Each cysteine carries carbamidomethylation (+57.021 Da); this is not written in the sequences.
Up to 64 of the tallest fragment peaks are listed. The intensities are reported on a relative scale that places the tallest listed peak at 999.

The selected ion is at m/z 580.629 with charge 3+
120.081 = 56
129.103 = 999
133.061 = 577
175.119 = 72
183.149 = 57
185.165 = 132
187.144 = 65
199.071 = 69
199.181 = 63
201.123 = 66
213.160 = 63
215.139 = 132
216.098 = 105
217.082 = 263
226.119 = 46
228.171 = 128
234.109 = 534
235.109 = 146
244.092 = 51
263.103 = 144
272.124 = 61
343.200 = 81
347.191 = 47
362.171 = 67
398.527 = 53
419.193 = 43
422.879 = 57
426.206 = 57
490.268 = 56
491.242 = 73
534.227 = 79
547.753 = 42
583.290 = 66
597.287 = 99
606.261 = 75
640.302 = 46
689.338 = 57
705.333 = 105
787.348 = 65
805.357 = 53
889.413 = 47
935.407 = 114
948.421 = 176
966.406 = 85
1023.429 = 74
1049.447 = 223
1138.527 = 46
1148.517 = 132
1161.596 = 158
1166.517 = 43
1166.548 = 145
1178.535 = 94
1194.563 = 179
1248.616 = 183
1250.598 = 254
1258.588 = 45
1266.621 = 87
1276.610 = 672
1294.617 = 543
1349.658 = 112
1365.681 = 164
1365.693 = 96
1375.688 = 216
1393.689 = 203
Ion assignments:
y1 +N: 133.061
y2 +T: 234.109
y3 +I: 347.191
y12: 1250.598
b2 +VK: 228.171
b3 +D: 343.200
b4 +F: 490.268
b11++: 597.287
b12 +T: 1294.617
b13 +V: 1393.689
y2-H2O: 216.098
y2-NH3: 217.082
b9-H2O++: 491.242
b12-H2O: 1276.610
b13-H2O: 1375.688
a12: 1266.621
a13: 1365.693
internal VI-CO: 185.165
internal IT-CO: 187.144
internal TV: 201.123
internal VI: 213.160
internal IT: 215.139
internal DF-CO: 235.109
internal DF: 263.103
internal DFV: 362.171
imm(F): 120.081
Ranking:
1. VKDFVASHDGHTVITN: 99%
Modified residues: none
Chemical formula: C76H118N22O25
Monoisotopic mass: 1738.8638 Da
Matched intensity: 54%
Organism: Sordaria macrospora
Precursor neutral mass: 1738.865 Da
Termini: one end was not made by the enzyme
Order taken from the database: V1-K2, V5-H11

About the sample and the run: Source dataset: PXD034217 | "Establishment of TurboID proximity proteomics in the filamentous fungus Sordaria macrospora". Species sampled: Sordaria macrospora. Sample details: material: mycelium; medium: Sordaria Westergaard's medium with 50 nM biotin and 40 mg/L arginine; time: 4 days growth; treatment: biotin boost 10 µM, 30 min; extract: biotin affinity purification (Strep-Tactin). Cleavage enzyme: trypsin. Source instrument: Q Exactive HF. Fragment m/z values are singly charged equivalents where a charge could be assigned, and as recorded otherwise.